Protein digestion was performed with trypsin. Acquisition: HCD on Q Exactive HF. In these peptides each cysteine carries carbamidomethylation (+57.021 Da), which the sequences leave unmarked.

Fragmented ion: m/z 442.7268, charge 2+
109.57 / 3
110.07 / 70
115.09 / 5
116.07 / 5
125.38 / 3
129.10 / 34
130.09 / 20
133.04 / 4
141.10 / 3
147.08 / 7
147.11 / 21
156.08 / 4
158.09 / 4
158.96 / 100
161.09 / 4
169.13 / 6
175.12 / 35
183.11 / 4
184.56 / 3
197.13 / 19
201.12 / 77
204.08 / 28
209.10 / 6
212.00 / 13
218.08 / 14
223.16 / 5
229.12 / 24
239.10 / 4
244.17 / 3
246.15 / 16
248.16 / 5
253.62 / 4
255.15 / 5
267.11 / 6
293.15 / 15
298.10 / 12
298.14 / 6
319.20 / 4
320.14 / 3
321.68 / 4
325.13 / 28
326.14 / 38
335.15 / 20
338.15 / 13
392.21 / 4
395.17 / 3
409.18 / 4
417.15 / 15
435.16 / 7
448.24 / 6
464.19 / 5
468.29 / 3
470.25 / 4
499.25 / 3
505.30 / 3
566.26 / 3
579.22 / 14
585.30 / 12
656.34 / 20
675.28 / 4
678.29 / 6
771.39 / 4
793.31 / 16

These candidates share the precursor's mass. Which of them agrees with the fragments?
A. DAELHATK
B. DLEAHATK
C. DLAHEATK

DLAHEATK, choice C. Matched fragment ions of the b and y series: 4 for A, 6 for B and 9 for C.

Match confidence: secure, 99%
Peak identities: 201.12 [a2]; 110.07 [H immonium]; 129.10 [y1-H2O]; 229.12 [b2]; 147.11 [y1]; 656.34 [y6]; 130.09 [y1-NH3]; 293.15 [y5++]; 338.15 [int. AHE]; 585.30 [y5]; 448.24 [y4]; 248.16 [y2]; 409.18 [int. AHEA]; 319.20 [y3]; 320.14 [int. AHE-H2O]; 566.26 [b5]